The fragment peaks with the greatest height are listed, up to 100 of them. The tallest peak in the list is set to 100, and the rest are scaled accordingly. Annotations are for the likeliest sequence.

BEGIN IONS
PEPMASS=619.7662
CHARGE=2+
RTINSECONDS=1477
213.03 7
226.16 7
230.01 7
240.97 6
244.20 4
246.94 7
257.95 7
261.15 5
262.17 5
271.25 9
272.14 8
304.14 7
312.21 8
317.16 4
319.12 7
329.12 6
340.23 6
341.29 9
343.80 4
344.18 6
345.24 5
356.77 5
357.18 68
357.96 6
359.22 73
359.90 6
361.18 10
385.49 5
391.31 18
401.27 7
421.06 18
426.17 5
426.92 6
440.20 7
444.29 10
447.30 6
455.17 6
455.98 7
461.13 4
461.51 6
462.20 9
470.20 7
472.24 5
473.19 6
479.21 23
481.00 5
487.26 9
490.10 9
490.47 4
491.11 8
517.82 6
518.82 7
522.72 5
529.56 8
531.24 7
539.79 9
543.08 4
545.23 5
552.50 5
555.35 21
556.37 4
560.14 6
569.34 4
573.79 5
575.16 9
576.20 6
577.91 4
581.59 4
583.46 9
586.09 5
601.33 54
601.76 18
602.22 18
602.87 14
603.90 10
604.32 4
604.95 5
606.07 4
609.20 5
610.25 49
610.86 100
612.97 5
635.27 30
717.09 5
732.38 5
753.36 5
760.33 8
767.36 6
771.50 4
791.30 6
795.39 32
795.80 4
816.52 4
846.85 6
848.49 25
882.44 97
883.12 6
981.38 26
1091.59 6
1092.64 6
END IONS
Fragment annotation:
319.12: y3
479.21: y4
635.27: y6
795.39: y7
882.44: y8
981.38: y9
539.79: y10++
257.95: b2
357.18: b3
444.29: b4
604.32: b5
760.33: b7
462.20: y4-NH3
426.17: b4-H2O
230.01: a2
329.12: a3
610.86: prec-H2O++
Best candidate: C[+57.0215]PVSC[+57.0215]GVC[+57.0215]TAK
Match confidence: 99%
Chemical formula: C48H83N15O17S3 | Precursor error: -6.1 ppm | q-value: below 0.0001 | Species: Prymnesium parvum | Order taken from the database: G6-V7, T9-K11

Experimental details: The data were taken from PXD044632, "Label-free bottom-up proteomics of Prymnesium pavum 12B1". The sample originates from Prymnesium parvum. Sample conditions: strain: 12B1; material: lyophilized cell pellet; extract: tryptic peptides (urea/SDS lysate). The digesting enzyme was trypsin. The peptide ions were fragmented by CID; the mass spectrometer was Orbitrap Fusion. Fragment masses are of low resolution, good to about 0.5 m/z.